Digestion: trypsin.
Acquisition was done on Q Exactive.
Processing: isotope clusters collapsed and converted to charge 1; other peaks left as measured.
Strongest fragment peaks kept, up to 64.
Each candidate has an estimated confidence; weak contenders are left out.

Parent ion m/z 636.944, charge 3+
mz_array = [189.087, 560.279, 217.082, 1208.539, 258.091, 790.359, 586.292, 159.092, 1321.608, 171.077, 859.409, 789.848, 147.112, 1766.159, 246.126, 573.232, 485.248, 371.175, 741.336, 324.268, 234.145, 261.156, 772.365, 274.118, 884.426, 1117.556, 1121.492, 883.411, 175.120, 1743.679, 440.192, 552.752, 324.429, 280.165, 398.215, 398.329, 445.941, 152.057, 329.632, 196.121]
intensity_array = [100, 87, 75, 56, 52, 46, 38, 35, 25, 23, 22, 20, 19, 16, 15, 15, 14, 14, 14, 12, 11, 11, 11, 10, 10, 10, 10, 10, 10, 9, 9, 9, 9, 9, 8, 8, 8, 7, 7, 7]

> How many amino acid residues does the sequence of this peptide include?
It has 16 residues.

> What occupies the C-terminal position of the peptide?
Lysine, symbol K.

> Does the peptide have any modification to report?
Yes - carbamidomethylation on C5.

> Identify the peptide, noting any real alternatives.
SENPC(+57.02)LSDFSWTSHNK
Confidence: near certain, 99%

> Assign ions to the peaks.
147.112 (y1) | 159.092 (Imm-W) | 189.087 (a2) | 217.082 (b2) | 246.126 (SW-CO internal) | 258.091 (PC(+57.02) internal) | 261.156 (y2) | 274.118 (SW internal) | 371.175 (PC(+57.02)L internal) | 398.215 (y3) | 440.192 (TSHN internal) | 485.248 (y4) | 573.232 (PC(+57.02)LSD internal) | 586.292 (y5) | 741.336 (y12^2) | 772.365 (y6) | 789.848 (y13^2) | 859.409 (y7) | 1121.492 (y9) | 1208.539 (y10) | 1321.608 (y11)